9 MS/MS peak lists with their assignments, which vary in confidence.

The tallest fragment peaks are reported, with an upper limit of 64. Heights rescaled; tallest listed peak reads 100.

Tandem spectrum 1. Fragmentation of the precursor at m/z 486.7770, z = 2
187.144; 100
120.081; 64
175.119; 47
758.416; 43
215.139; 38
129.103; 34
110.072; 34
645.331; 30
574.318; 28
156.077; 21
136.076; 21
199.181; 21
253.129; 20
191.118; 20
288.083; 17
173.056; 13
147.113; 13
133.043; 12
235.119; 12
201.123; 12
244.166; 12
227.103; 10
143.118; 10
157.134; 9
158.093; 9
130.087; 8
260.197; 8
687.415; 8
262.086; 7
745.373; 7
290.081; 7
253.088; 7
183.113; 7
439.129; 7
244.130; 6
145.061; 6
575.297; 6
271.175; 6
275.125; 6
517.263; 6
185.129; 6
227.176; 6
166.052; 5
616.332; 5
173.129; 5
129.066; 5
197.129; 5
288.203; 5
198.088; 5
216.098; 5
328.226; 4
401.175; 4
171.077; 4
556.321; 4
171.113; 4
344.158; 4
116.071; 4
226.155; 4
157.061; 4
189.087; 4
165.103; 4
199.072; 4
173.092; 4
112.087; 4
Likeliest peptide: TILAGGVADR
Confidence: medium
Also possible: nothing close
Fragment annotation: 175.12 -> y1; 645.33 -> y7; 758.42 -> y8; 215.14 -> b2; 328.23 -> b3; 158.09 -> y1-NH3; 344.16 -> y3-NH3; 197.13 -> b2-H2O; 187.14 -> a2; 112.09 -> imm(R-NH3)

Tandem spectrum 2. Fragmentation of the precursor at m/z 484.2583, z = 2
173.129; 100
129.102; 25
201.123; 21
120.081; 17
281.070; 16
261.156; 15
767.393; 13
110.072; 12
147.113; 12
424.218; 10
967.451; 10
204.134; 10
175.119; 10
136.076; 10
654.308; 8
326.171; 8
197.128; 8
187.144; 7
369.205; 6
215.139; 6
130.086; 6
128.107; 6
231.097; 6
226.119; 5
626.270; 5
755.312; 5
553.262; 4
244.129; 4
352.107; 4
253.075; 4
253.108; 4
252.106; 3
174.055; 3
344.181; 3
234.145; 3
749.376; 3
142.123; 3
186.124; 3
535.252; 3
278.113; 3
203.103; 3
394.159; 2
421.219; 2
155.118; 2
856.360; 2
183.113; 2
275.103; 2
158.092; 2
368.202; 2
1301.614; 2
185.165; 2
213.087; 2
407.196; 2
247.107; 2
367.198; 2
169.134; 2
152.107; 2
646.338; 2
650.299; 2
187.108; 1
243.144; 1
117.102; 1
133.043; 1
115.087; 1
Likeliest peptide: TVLTEYNK
Confidence: high
Also possible: nothing close
Fragment annotation: 147.11 -> y1; 261.16 -> y2; 424.22 -> y3; 553.26 -> y4; 654.31 -> y5; 767.39 -> y6; 201.12 -> b2; 129.10 -> y1-H2O; 130.09 -> y1-NH3; 243.14 -> y2-H2O; 244.13 -> y2-NH3; 407.20 -> y3-NH3; 535.25 -> y4-H2O; 749.38 -> y6-H2O; 183.11 -> b2-H2O; 173.13 -> a2; 187.14 -> int. LT-CO; 197.13 -> int. LT-H2O; 203.10 -> int. TE-CO; 213.09 -> int. TE-H2O; 215.14 -> int. LT; 231.10 -> int. TE; 278.11 -> int. YN; 326.17 -> int. LTE-H2O; 344.18 -> int. LTE; 394.16 -> int. TEY; 136.08 -> imm(Y)

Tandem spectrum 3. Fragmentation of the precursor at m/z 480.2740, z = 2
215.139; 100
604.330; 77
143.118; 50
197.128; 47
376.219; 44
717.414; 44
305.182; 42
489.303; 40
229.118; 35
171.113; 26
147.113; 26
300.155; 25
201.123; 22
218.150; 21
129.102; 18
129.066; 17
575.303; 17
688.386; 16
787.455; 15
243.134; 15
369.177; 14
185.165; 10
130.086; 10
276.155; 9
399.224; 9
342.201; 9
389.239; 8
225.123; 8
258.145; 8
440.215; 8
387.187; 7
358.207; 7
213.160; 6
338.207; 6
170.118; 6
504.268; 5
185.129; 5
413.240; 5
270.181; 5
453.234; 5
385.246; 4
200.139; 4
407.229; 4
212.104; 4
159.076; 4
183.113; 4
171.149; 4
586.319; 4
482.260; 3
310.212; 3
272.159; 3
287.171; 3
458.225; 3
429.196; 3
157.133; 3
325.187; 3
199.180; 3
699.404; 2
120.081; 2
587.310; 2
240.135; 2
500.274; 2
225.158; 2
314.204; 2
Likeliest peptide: EIIDIASAK
Confidence: high
Also possible: nothing close
Fragment annotation: 147.11 -> y1; 218.15 -> y2; 305.18 -> y3; 376.22 -> y4; 489.30 -> y5; 604.33 -> y6; 717.41 -> y7; 243.13 -> b2; 129.10 -> y1-H2O; 130.09 -> y1-NH3; 200.14 -> y2-H2O; 201.12 -> y2-NH3; 287.17 -> y3-H2O; 358.21 -> y4-H2O; 586.32 -> y6-H2O; 699.40 -> y7-H2O; 225.12 -> b2-H2O; 338.21 -> b3-H2O; 453.23 -> b4-H2O; 215.14 -> a2; 157.13 -> int. IA-CO; 159.08 -> int. AS; 185.13 -> int. IA; 229.12 -> int. ID; 272.16 -> int. IAS; 300.16 -> int. DIA; 342.20 -> int. IID; 387.19 -> int. DIAS; 413.24 -> int. IDIA

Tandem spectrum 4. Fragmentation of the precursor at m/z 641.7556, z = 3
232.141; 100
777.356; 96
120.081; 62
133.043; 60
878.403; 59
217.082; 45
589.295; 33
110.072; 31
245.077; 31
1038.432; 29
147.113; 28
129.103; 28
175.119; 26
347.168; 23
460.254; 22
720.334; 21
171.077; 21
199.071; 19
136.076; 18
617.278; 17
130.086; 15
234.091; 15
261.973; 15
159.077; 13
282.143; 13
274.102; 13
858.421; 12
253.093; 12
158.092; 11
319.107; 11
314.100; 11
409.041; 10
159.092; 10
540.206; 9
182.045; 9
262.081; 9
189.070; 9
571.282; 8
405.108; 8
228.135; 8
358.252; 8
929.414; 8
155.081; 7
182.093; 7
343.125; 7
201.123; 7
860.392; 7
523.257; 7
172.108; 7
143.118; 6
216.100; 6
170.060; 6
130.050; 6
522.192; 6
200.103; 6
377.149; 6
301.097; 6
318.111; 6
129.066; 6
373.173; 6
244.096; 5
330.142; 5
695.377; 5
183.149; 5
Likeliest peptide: not identified

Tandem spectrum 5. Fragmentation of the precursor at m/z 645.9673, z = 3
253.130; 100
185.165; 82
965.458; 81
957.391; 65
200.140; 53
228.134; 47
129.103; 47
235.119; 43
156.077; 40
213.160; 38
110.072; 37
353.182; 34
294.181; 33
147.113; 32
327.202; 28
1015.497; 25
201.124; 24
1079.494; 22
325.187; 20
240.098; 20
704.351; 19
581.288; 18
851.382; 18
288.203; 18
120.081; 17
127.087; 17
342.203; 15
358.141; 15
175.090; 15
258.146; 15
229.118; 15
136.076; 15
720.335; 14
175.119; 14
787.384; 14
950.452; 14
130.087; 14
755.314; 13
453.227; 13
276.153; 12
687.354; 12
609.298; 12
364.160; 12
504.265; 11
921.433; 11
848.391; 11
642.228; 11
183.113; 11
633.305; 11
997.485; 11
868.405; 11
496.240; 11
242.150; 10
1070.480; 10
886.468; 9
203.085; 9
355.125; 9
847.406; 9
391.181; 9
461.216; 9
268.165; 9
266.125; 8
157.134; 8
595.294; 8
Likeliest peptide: unidentified

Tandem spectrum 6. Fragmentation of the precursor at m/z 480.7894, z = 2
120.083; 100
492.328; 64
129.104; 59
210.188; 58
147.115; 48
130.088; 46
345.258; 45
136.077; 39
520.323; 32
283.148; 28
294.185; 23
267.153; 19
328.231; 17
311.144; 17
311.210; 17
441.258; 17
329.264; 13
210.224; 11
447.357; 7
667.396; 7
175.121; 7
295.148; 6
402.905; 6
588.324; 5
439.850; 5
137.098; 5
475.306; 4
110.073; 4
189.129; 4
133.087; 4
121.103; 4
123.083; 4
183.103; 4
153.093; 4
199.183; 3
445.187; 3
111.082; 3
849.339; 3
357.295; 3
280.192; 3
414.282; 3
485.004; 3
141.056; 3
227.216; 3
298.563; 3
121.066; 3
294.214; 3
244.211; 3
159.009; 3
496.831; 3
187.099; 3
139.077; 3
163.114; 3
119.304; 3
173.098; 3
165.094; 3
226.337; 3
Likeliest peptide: unknown

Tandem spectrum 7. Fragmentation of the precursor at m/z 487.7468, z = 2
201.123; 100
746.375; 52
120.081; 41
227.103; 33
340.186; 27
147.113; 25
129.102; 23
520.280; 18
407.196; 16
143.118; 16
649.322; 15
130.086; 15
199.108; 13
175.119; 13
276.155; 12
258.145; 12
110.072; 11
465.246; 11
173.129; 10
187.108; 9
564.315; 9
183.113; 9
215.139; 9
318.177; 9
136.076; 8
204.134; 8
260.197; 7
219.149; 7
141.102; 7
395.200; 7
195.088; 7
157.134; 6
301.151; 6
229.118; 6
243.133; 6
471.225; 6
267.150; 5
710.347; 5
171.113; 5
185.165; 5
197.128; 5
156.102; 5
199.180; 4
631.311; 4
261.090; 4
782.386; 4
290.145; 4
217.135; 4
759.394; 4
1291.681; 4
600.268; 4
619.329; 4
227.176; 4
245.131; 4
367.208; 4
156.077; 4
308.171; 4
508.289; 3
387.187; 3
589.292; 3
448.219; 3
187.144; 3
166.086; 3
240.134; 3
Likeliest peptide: DLPEIMEK
Confidence: fairly high
Also possible: nothing close
Fragment annotation: 147.11 -> y1; 276.16 -> y2; 407.20 -> y3; 520.28 -> y4; 649.32 -> y5; 746.38 -> y6; 229.12 -> b2; 129.10 -> y1-H2O; 130.09 -> y1-NH3; 258.15 -> y2-H2O; 631.31 -> y5-H2O; 201.12 -> a2; 340.19 -> int. LPE; 471.23 -> int. PEIM; 600.27 -> int. PEIME

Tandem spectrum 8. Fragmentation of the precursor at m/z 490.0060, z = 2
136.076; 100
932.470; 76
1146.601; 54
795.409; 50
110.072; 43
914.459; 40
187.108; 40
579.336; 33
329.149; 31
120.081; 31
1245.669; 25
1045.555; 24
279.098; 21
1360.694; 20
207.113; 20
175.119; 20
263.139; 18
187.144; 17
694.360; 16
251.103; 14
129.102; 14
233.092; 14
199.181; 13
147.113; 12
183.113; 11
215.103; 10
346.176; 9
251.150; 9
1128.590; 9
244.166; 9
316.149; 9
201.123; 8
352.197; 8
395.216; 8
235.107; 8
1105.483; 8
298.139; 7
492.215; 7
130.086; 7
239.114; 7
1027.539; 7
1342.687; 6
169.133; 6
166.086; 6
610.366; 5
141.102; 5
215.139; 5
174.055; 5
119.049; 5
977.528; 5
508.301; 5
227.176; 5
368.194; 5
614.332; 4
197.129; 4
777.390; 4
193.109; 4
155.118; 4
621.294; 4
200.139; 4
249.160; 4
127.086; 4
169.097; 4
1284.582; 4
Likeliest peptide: unidentified

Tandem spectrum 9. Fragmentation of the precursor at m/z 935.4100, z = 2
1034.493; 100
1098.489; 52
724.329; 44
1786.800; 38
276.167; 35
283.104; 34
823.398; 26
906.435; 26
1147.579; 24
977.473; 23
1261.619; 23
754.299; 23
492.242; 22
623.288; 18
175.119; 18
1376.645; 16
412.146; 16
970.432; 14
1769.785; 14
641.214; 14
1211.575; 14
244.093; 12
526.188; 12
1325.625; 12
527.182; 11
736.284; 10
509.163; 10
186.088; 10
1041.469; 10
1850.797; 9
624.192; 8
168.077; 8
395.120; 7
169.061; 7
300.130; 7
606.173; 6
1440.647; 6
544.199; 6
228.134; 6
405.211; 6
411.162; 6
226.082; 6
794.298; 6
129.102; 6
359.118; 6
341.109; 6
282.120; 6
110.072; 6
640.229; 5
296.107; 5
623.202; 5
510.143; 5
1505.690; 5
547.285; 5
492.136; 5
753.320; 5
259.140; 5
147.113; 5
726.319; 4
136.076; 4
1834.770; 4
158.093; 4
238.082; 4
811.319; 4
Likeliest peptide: not identified

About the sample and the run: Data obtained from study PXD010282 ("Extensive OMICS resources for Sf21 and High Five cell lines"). Species listed for the study: Spodoptera frugiperda and Trichoplusia ni. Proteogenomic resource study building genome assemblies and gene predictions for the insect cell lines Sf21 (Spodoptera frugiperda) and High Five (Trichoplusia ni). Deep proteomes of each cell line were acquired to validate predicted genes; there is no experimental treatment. The proteins were cleaved with trypsin. The software merged each recognised isotope cluster into one peak at charge 1.